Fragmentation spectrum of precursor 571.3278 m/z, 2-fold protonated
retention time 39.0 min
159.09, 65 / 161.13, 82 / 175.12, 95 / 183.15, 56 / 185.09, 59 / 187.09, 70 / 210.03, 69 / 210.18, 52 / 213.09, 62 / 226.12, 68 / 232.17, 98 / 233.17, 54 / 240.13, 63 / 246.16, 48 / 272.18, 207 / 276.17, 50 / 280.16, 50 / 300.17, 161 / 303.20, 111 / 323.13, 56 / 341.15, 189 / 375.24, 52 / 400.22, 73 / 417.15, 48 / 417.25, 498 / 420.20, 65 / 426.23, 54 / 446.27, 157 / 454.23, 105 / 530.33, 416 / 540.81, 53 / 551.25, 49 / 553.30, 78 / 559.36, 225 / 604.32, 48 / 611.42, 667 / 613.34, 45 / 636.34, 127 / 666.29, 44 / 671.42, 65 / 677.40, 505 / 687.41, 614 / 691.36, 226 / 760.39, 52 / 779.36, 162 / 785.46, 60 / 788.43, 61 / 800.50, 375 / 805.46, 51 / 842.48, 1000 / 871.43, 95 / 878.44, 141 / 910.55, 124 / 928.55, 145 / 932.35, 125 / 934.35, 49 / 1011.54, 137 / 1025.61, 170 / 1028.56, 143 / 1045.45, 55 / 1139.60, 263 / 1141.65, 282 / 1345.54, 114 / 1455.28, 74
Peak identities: 175.12 = y1, 246.16 = y2, 671.42 = y6, 785.46 = y7, 842.48 = y8, 1028.56 = y9, 300.17 = b2, 1011.54 = y9-NH3, 272.18 = a2, 1141.65 = prec, 159.09 = immonium W
Proposed peptide: LWGNVNVLAR [confident, 99%]
Chemical formula: C52H84N16O13 | Theoretical neutral mass: 1140.6404 Da | Precursor mass error: +0.6 ppm | Intensity explained: 23% | Backbone bonds with an ion: 6 of 9 | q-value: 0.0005

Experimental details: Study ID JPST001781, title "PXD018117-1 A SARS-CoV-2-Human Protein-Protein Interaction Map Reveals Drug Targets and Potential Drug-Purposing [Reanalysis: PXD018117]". For digestion, trypsin was used. Acquired on Q Exactive Plus.